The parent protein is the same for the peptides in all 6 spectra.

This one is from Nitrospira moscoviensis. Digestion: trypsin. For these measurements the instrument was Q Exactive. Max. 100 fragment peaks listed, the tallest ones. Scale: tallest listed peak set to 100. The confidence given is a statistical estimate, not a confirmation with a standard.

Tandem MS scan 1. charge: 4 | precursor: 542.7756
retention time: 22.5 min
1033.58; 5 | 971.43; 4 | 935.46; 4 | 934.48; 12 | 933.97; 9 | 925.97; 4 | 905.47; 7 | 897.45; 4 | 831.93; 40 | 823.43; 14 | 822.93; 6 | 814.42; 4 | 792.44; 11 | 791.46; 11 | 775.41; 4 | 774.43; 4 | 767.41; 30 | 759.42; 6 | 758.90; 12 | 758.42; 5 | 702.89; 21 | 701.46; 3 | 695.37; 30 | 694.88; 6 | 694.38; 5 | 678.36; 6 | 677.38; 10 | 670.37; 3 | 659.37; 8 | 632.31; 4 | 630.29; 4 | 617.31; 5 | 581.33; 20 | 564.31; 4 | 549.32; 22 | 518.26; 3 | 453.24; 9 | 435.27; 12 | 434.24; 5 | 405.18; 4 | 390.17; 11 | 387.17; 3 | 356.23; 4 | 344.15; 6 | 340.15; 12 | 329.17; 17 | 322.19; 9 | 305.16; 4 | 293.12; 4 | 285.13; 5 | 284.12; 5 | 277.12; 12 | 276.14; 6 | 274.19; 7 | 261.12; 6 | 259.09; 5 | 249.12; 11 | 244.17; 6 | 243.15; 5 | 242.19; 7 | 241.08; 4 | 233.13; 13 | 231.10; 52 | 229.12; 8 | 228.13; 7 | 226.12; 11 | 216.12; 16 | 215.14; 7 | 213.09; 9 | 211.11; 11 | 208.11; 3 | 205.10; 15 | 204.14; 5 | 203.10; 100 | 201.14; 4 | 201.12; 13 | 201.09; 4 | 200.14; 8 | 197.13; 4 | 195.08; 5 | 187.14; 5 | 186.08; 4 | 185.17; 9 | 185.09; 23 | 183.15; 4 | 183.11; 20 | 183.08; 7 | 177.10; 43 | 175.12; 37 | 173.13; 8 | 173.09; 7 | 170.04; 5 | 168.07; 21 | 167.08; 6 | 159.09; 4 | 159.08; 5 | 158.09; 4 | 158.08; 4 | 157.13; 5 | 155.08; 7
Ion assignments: 175.12 y(1), 322.19 y(2), 435.27 y(3), 549.32 y(4), 791.46 y(6), 1033.58 y(8), 659.37 y(10)(2+), 702.89 y(11)(2+), 767.41 y(12)(2+), 831.93 y(13)(2+), 905.47 y(14)(2+), 933.97 y(15)(2+), 231.10 b(2), 158.09 y(1)-17, 305.16 y(2)-17, 774.43 y(6)-17, 694.38 y(11)-17(2+), 758.90 y(12)-17(2+), 822.93 y(13)-18(2+), 823.43 y(13)-17(2+), 213.09 b(2)-18, 284.12 b(3)-18, 203.10 a(2), 173.09 EA-28 internal, 177.10 GF-28 internal, 183.08 EA-18 internal, 200.14 IN-28 internal, 201.09 EA internal, 205.10 GF internal, 228.13 IN internal, 241.08 EE-18 internal, 243.15 NK internal, 249.12 FE-28 internal, 259.09 EE internal, 276.14 AGF internal, 277.12 FE internal, 356.23 INK internal, 405.18 EAGF internal, 694.88 y(11)-17(2+) M+1, 934.48 y(15)(2+) M+1
Likeliest peptide: TEAGFEESQREINKNLFR
Match probability: 0.99

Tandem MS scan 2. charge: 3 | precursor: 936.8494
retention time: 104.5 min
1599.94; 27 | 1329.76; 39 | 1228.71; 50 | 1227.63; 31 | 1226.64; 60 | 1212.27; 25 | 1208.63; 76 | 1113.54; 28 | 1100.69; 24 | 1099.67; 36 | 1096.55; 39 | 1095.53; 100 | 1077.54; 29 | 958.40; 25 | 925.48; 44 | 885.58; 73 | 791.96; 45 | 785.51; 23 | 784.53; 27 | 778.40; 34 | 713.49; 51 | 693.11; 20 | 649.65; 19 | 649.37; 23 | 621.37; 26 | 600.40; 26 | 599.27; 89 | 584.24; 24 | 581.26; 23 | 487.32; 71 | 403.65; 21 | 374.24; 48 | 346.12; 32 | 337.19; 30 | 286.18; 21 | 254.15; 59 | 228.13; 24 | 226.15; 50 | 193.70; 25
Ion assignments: 374.24 y(3), 487.32 y(4), 600.40 y(5), 713.49 y(6), 784.53 y(7), 885.58 y(8), 1099.67 y(10), 1228.71 y(11), 1329.76 y(12), 791.96 y(15)(2+), 649.37 b(6), 778.40 b(7), 925.48 b(8), 1226.64 b(11), 1095.53 b(10)-18, 1208.63 b(11)-18, 621.37 a(6), 228.13 LN internal, 254.15 PGV internal, 286.18 TAI internal, 346.12 TED internal, 599.27 PGVTED internal
Likeliest peptide: IEGVLHEFSTIPGVTEDVTAIILNIK
Match probability: 0.99

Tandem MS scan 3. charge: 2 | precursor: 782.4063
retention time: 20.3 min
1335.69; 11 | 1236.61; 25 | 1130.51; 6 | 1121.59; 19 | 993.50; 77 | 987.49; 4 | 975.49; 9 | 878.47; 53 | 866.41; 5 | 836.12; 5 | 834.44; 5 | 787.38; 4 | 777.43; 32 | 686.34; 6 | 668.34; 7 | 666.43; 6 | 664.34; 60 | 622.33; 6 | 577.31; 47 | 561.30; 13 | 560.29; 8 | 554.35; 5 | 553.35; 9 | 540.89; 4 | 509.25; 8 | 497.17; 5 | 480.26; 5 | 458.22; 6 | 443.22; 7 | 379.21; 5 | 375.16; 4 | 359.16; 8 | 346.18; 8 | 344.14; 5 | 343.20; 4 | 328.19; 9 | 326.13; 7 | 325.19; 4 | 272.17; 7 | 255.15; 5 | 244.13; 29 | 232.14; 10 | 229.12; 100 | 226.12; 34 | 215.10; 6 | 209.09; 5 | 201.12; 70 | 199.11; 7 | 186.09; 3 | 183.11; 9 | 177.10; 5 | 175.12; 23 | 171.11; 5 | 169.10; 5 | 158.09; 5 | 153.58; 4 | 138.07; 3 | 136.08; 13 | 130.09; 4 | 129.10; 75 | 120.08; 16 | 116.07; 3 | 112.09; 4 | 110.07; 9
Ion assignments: 175.12 y(1), 232.14 y(2), 379.21 y(3), 480.26 y(4), 577.31 y(5), 664.34 y(6), 777.43 y(7), 878.47 y(8), 993.50 y(9), 1121.59 y(10), 561.30 y(10)(2+), 1236.61 y(11), 1335.69 y(12), 668.34 y(12)(2+), 229.12 b(2), 328.19 b(3), 443.22 b(4), 686.34 b(6), 787.38 b(7), 987.49 b(9), 158.09 y(1)-17, 560.29 y(5)-17, 975.49 y(9)-18, 201.12 a(2), 171.11 PT-28 internal, 199.11 PT internal, 215.10 VD internal, 244.13 DK internal, 326.13 EVD-18 internal, 344.14 EVD internal, 359.16 DKD internal, 458.22 VDKD internal, 112.09 immonium R-17, 120.08 immonium F
Likeliest peptide: VEVDKDTLSPTFGR
Match probability: 0.99

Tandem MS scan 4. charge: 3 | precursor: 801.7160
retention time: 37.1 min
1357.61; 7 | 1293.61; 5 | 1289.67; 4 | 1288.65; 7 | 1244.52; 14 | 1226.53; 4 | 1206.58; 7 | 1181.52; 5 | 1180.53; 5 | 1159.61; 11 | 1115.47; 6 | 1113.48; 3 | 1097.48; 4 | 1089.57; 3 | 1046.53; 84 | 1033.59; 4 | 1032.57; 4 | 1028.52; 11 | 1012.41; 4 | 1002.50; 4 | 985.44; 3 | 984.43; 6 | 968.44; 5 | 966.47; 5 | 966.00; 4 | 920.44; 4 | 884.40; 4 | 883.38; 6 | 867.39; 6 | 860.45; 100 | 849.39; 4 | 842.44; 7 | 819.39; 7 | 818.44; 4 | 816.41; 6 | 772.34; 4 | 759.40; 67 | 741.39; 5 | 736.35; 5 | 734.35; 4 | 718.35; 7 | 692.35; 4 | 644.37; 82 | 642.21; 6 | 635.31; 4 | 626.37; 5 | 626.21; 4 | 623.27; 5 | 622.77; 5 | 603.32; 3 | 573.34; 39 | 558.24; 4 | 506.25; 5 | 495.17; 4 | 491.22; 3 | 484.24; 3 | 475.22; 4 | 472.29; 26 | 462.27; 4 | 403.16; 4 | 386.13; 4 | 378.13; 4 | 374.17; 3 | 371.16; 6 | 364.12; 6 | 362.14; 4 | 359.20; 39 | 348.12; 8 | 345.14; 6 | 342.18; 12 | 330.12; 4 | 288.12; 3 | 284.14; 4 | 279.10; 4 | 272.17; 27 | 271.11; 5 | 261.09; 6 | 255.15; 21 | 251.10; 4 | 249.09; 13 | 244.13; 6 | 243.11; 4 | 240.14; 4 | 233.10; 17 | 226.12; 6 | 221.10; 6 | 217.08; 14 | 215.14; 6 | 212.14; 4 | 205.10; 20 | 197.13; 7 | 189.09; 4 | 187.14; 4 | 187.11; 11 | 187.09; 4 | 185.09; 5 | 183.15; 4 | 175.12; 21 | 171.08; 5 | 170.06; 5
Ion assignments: 175.12 y(1), 272.17 y(2), 359.20 y(3), 472.29 y(4), 573.34 y(5), 644.37 y(6), 759.40 y(7), 860.45 y(8), 1046.53 y(9), 1159.61 y(10), 1288.65 y(11), 718.35 y(12)(2+), 233.10 b(2), 348.12 b(3), 626.21 b(5), 867.39 b(7), 968.44 b(8), 1115.47 b(9), 558.24 b(9)(2+), 1244.52 b(10), 622.77 b(10)(2+), 1357.61 b(11), 772.34 b(12)(2+), 255.15 y(2)-17, 342.18 y(3)-17, 626.37 y(6)-18, 741.39 y(7)-18, 842.44 y(8)-18, 816.41 y(14)-18(2+), 849.39 b(7)-18, 1293.61 b(11)-64, 205.10 a(2), 185.09 SP internal, 187.14 LT-28 internal, 189.09 TD-28 internal, 197.13 LT-18 internal, 215.14 LT internal, 217.08 TD internal, 221.10 TM[Oxidation]-28 internal, 244.13 DK internal, 249.09 TM[Oxidation] internal, 251.10 DY-28 internal, 279.10 DY internal, 288.12 TDA internal, 378.13 TM[Oxidation]E internal, 403.16 WTD internal, 491.22 LTM[Oxidation]E internal, 495.17 TDYD internal, 623.27 b(10)(2+) M+1
Likeliest peptide: MTDYDKLTM[Oxidation]EIWTDATISPR
Match probability: 0.99

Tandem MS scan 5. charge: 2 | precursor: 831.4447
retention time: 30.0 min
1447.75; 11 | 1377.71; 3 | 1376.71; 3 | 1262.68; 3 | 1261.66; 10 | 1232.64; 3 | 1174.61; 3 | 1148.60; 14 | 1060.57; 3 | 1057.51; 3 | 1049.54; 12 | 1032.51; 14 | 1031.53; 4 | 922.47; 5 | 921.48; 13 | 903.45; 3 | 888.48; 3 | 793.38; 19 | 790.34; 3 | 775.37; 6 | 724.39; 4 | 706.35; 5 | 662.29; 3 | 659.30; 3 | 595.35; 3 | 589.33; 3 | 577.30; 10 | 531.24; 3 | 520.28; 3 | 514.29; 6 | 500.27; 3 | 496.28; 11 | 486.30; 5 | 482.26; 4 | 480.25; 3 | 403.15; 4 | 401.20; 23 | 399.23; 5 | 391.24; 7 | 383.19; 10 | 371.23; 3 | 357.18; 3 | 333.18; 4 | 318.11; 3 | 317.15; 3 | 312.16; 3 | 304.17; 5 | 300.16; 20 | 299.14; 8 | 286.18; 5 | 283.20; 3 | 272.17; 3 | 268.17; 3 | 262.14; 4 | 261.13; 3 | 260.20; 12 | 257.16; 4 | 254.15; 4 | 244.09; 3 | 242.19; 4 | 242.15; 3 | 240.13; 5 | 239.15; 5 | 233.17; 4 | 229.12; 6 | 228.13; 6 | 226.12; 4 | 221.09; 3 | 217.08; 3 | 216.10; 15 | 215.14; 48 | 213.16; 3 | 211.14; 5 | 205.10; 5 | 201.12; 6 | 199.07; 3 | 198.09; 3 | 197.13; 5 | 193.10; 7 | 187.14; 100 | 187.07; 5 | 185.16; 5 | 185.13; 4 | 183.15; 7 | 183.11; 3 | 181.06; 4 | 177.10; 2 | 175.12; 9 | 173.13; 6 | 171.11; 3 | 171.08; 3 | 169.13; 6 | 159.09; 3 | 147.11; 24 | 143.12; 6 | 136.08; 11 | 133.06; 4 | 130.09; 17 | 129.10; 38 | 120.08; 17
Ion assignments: 147.11 y(1), 260.20 y(2), 391.24 y(3), 520.28 y(4), 577.30 y(5), 706.35 y(6), 793.38 y(7), 921.48 y(8), 1049.54 y(9), 1148.60 y(10), 1376.71 y(12), 1447.75 y(13), 724.39 y(13)(2+), 215.14 b(2), 286.18 b(3), 401.20 b(4), 514.29 b(5), 129.10 y(1)-18, 130.09 y(1)-17, 242.19 y(2)-18, 775.37 y(7)-18, 1031.53 y(9)-18, 1032.51 y(9)-17, 197.13 b(2)-18, 268.17 b(3)-18, 383.19 b(4)-18, 496.28 b(5)-18, 595.35 b(6)-18, 187.14 a(2), 486.30 a(5), 185.13 IA internal, 185.16 LV-28 internal, 187.07 AD internal, 199.07 SE-18 internal, 201.12 DL-28 internal, 213.16 LV internal, 217.08 SE internal, 228.13 VQ internal, 229.12 DL internal, 257.16 QK internal, 300.16 IAD internal, 318.11 GEM internal, 399.23 ADLV internal, 403.15 SEGE internal, 1377.71 y(12) M+1
Likeliest peptide: TIADLVQKSEGEMLK
Match probability: 0.99
Probable second peptide in the scan: GFVVSGGTAALDSVVER (2+), giving 175.12 y(1), 205.10 b(2), 304.17 b(3), 589.33 y(5), 888.48 y(8), 1060.57 y(10), 1174.61 y(12)

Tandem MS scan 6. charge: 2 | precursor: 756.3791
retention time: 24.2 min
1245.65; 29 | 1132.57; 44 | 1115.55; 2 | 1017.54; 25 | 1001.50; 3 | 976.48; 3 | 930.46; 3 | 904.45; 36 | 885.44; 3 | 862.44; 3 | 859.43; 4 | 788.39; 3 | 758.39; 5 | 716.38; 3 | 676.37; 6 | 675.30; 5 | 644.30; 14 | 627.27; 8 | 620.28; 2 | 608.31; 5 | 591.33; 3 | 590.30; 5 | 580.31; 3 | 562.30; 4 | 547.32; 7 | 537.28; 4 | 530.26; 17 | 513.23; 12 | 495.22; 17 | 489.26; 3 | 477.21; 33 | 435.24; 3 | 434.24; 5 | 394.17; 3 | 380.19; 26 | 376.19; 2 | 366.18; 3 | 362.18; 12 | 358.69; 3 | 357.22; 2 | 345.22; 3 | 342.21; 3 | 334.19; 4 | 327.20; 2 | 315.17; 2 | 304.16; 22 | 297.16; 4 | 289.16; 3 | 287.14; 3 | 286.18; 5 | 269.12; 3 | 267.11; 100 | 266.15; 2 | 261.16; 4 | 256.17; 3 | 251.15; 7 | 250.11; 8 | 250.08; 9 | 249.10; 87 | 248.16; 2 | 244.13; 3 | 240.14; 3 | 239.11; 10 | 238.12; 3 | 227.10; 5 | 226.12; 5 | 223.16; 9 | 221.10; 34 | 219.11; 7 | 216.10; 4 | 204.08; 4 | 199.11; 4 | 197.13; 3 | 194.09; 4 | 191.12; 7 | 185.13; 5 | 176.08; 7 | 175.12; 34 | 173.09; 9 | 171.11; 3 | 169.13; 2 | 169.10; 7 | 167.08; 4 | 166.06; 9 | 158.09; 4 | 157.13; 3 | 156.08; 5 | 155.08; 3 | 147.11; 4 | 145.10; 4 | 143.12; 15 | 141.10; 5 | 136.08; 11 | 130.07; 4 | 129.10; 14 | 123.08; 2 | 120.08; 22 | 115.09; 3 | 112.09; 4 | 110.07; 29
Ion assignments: 175.12 y(1), 304.16 y(2), 530.26 y(4), 644.30 y(5), 904.45 y(7), 1017.54 y(8), 1132.57 y(9), 1245.65 y(10), 267.11 b(2), 380.19 b(3), 495.22 b(4), 608.31 b(5), 158.09 y(1)-17, 287.14 y(2)-17, 513.23 y(4)-17, 627.27 y(5)-17, 1115.55 y(9)-17, 249.10 b(2)-18, 362.18 b(3)-18, 477.21 b(4)-18, 590.30 b(5)-18, 239.11 a(2), 580.31 a(5), 199.11 PE-28 internal, 223.16 HI-28 internal, 227.10 PE internal, 251.15 HI internal, 261.16 IF internal, 342.21 IDI internal, 366.18 HID internal, 376.19 DIF internal, 110.07 immonium H, 112.09 immonium R-17, 120.08 immonium F
Likeliest peptide: EHIDIFINPEER
Match probability: 0.99

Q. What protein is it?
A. DNA-directed RNA polymerase subunit alpha (rpoA, A0A0K2G9L2).

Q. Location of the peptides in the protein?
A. VEVDKDTLSPTFGR (14-27), IEGVLHEFSTIPGVTEDVTAIILNIK (63-88), MTDYDKLTMEIWTDATISPR (193-212), EHIDIFINPEER (224-235), TEAGFEESQREINKNLFR (240-257), TIADLVQKSEGEMLK (279-293).

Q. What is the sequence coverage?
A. Coverage 32% (105/332 residues).